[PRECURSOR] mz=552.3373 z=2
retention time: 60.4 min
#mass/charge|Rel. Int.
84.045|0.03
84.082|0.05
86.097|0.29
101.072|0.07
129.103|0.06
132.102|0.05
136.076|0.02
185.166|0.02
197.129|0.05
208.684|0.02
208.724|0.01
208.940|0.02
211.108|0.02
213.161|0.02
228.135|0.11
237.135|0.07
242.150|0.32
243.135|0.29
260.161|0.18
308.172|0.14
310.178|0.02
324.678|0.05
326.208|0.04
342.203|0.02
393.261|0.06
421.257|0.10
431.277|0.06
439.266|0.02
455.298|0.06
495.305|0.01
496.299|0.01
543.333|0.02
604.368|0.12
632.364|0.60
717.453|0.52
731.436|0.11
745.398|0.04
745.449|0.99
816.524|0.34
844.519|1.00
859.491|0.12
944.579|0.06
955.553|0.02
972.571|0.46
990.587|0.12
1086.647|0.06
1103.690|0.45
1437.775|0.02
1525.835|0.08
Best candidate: LPRQHLVQL (confidence 0.99)
Modified residues: none; Calculated mass: 1102.6611 Da; Precursor mass error: -1.0 ppm; Share of listed intensity explained: 80%; From protein: RING finger protein 145 (RNF145, Q96MT1); Residues: 72-80; Protein's organism: Homo sapiens
Fragment matches:
84.045	imm. Q-NH3
86.097	imm. L/I
101.072	imm. Q
132.102	y(1)
185.166	int(LV-CO)
213.161	int(LV)
228.135	int(VQ)
242.150	y(2)-H2O
243.135	y(2)-NH3
260.161	y(2)
308.172	b(5)-NH3++
342.203	y(3)-NH3
495.305	b(4)
543.333	parent-H2O++
604.368	a(5)
632.364	b(5)
717.453	a(6)
731.436	int(PRQHLV)
745.449	b(6)
816.524	a(7)
844.519	b(7)
944.579	a(8)
955.553	b(8)-NH3
972.571	b(8)
990.587	y(8)

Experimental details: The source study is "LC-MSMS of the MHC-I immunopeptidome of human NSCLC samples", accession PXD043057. The sample was prepared from Homo sapiens. Conditions of this sample: material: lung tumor tissue; clinical group: non-small cell lung carcinoma; extract: MHC class I immunoprecipitation (W6/32), eluted peptides. No protease was used to prepare these peptides. The peptides were measured on orbitrap.